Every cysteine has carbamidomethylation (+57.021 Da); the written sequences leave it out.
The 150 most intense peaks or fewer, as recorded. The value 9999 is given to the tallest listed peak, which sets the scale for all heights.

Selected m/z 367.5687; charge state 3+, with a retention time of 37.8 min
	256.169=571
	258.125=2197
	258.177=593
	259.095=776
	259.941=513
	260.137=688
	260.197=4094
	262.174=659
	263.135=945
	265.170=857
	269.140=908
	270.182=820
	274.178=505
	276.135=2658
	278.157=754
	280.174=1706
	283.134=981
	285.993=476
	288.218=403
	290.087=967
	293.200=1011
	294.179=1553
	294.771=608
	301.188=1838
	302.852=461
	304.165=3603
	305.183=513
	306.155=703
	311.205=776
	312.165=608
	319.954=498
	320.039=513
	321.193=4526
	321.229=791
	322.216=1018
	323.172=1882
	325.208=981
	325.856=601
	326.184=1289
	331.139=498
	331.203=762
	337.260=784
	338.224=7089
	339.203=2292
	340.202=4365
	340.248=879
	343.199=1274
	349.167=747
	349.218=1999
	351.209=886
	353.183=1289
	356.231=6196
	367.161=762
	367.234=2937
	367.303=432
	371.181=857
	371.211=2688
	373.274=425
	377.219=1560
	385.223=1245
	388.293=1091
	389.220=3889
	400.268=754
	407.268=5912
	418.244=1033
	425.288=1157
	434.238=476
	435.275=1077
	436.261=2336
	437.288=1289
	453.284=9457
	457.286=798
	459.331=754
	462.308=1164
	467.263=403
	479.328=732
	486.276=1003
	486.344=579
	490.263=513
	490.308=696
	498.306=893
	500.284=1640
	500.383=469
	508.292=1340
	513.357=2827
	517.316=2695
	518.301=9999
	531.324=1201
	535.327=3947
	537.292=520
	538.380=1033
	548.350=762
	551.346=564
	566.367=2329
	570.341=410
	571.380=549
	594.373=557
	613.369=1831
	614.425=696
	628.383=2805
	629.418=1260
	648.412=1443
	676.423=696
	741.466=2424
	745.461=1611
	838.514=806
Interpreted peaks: y2 +IK (260.197), y3 +F (407.268), y4 +Q (535.327), y5 +L (648.412), y6 +P (745.461), b3 +NKI (356.231), b4 +P (453.284), b5 +L (566.367), y4-H2O (517.316), y4-NH3 (518.301), b3-H2O (338.224), b3-NH3 (339.203), b4-H2O (435.275), b4-NH3 (436.261), b6-H2O (676.423), a4 (425.288), int. LQF (389.220), int. PLQF (486.276)
Peptide call: NKIPLQFIK
Conf.: firm
Calculated monoisotopic mass: 1099.6754 Da
Mass error: +8.1 ppm
Backbone bonds with an ion: 5 of 8

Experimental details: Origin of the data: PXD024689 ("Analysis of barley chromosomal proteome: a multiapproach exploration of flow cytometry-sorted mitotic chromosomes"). The sample was obtained from Hordeum vulgare. Experimental condition: strain: Morex. The digesting enzyme was trypsin. Source instrument: maXis.